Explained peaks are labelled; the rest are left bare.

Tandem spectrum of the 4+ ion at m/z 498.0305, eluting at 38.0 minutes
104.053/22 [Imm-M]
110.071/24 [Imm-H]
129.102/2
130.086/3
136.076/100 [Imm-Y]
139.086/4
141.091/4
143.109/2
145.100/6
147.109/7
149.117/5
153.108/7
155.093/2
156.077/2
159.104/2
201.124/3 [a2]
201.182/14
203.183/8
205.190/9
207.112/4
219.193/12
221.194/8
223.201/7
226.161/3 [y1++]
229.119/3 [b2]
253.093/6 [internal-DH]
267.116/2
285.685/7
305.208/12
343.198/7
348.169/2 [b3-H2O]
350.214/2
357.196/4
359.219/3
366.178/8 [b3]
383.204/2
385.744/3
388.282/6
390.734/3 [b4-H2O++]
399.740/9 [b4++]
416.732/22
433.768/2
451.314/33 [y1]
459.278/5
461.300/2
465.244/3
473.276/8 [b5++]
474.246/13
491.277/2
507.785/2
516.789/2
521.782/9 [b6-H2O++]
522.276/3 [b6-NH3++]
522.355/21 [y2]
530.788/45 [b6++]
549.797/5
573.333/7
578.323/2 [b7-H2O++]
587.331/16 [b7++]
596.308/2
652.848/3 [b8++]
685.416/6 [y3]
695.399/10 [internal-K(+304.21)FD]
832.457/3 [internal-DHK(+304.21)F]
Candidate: LDHK(+304.21)FDLMYAK(+304.21) (confident, 99%)
Calculated monoisotopic mass: 1988.1015 Da
Matched intensity: 60%
Cleavages seen: 9 of 10
Measured neutral mass: 1988.093 Da

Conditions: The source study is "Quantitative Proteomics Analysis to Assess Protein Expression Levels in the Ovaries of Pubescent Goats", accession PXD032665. The sample under study is from Capra hircus. Conditions of this sample: strain: Anhui white goat; material: ovary; itraq mix: prepubertal and pubertal ovaries. The proteins were cleaved with trypsin. Which instrument? Q Exactive HF.